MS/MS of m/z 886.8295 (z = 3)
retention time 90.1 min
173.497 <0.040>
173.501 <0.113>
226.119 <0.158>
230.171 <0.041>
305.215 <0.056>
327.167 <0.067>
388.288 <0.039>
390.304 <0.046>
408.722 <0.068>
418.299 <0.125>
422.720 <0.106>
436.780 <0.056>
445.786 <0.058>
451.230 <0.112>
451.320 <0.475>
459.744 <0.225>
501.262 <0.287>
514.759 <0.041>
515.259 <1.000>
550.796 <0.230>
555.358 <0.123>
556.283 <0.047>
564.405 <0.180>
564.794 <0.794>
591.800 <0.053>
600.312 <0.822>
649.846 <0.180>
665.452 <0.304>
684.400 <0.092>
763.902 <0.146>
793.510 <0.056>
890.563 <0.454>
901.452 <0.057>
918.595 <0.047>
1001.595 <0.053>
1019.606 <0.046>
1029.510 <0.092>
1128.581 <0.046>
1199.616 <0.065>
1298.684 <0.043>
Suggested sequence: [+304.2071]-IHEC[+57.0215]GQVAVLDIEPQTLK[+304.2071]
Assignment confidence: almost certain, 99%
Chemical formula: C105[13C]14H198N26[15N]4O35S; Precursor error: -1.5 ppm; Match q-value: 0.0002; Neutral mass: 2657.467 Da; Order taken from the database: L10-D11
Annotated peaks:
173.497 <0.040> = ?
173.501 <0.113> = ?
226.119 <0.158> = internal-PQ
230.171 <0.041> = ?
305.215 <0.056> = tag ion
327.167 <0.067> = internal-PQT
388.288 <0.039> = ?
390.304 <0.046> = a1+
408.722 <0.068> = ?
418.299 <0.125> = b1+
422.720 <0.106> = b4++
436.780 <0.056> = y5-H2O++
445.786 <0.058> = y5++
451.230 <0.112> = b5++
451.320 <0.475> = y1+
459.744 <0.225> = ?
501.262 <0.287> = ?
514.759 <0.041> = ?
515.259 <1.000> = b6++
550.796 <0.230> = ?
555.358 <0.123> = b2+
556.283 <0.047> = b7-NH3++
564.405 <0.180> = y2+
564.794 <0.794> = b7++
591.800 <0.053> = b8-NH3++
600.312 <0.822> = b8++
649.846 <0.180> = b9++
665.452 <0.304> = y3+
684.400 <0.092> = b3+
763.902 <0.146> = b11++
793.510 <0.056> = y4+
890.563 <0.454> = y5+
901.452 <0.057> = b5+
918.595 <0.047> = ?
1001.595 <0.053> = y6-H2O+
1019.606 <0.046> = y6+
1029.510 <0.092> = b6+
1128.581 <0.046> = b7+
1199.616 <0.065> = b8+
1298.684 <0.043> = b9+

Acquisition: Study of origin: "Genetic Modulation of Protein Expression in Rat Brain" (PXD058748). Material from Rattus norvegicus was analysed. Sample conditions: material: whole brain. Enzyme used for proteolysis: trypsin. Instrument: Orbitrap Fusion, HCD.